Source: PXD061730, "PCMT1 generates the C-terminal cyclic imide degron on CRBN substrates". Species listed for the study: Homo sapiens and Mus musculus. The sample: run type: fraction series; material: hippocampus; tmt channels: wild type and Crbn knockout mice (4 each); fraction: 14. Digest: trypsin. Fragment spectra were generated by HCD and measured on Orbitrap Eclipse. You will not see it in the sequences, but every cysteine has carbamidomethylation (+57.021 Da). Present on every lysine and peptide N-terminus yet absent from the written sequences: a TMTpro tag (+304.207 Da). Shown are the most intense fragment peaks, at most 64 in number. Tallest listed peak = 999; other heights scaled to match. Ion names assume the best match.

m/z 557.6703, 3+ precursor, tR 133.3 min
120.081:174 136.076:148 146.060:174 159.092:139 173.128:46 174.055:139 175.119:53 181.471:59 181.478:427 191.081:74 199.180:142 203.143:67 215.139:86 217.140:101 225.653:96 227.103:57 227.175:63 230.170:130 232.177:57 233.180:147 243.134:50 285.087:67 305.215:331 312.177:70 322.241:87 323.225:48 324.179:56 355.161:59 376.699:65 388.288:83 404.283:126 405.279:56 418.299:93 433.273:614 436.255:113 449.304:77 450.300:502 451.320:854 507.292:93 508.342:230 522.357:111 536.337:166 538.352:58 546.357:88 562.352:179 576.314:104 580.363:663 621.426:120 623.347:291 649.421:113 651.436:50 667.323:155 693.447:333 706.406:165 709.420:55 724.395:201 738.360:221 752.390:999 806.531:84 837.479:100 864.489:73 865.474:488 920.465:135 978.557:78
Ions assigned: y1 = 451.32; y2 = 580.36; y3 = 693.45; y4 = 806.53; b1 = 433.27; b2 = 623.35; b3 = 752.39; b4 = 865.47; b5 = 978.56; y2-18 = 562.35; a1 = 405.28; a3 = 724.40; a4 = 837.48; internal-LL-28 = 199.18; internal-EL-28 = 215.14; internal-LL = 227.18; internal-EL = 243.13; immonium W = 159.09; intact tag = 305.22
Match: QW(kyn)ELLLEK
Chance of being right: 0.90
Modifications: oxidation to kynurenine on W2 | Formula: C65[13C]14H129N13[15N]4O21 | Theoretical neutral mass: 1669.9900 Da | Share of listed intensity explained: 52% | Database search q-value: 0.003 | Precursor neutral mass: 1669.989 Da